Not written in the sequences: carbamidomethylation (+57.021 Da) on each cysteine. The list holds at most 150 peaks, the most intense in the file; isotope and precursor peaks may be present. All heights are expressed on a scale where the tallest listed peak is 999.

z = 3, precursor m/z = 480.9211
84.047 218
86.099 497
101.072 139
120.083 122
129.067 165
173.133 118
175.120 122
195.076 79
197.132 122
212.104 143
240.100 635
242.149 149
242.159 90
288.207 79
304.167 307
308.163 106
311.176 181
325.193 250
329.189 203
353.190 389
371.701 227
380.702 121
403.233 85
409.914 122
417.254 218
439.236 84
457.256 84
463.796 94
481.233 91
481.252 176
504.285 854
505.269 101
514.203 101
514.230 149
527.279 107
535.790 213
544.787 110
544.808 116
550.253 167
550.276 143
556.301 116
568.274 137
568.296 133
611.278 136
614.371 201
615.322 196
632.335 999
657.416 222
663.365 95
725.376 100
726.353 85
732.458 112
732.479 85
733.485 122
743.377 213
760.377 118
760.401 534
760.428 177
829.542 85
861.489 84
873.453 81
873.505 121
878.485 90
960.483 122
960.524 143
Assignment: (-17.03)-QQIQSIQQSIER
Confidence: 99%
Modified residues: cyclisation to pyroglutamate on the N-terminus
Molecular formula: C60H101N19O22
Calculated monoisotopic mass: 1439.7369 Da
Precursor error: +3.2 ppm
Explained intensity: 56%
Cleavages seen: 10 of 11
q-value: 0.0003
Protein match: NHP2-like protein 1 (SNU13, P55769)
Position in protein: 114-125
Neutral mass: 1439.741 Da
Residues the ladder does not order: Q1-Q2
Annotation:
| m/z | ion |
|---|---|
| 86.099 | Imm-L/I |
| 101.072 | Imm-Q |
| 175.120 | y(1) |
| 212.104 | a(2) |
| 240.100 | b(2) |
| 304.167 | y(2) |
| 308.163 | y(5)-NH3++ |
| 325.193 | a(3) |
| 353.190 | b(3) |
| 371.701 | y(6)-H2O++ |
| 380.702 | y(6)++ |
| 417.254 | y(3) |
| 504.285 | y(4) |
| 535.790 | y(9)-H2O++ |
| 544.787 | y(9)++ |
| 550.253 | b(5)-H2O |
| 568.274 | b(5) |
| 615.322 | y(5)-NH3 |
| 632.335 | y(5) |
| 743.377 | y(6)-NH3 |
| 760.401 | y(6) |
| 960.524 | y(8) |

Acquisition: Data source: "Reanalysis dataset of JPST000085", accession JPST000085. Species of origin: Homo sapiens. The sample: strain: 585A1 induced pluripotent stem cell line; material: cells. Peptides were generated by digestion with trypsin. For these measurements the instrument was TripleTOF 5600.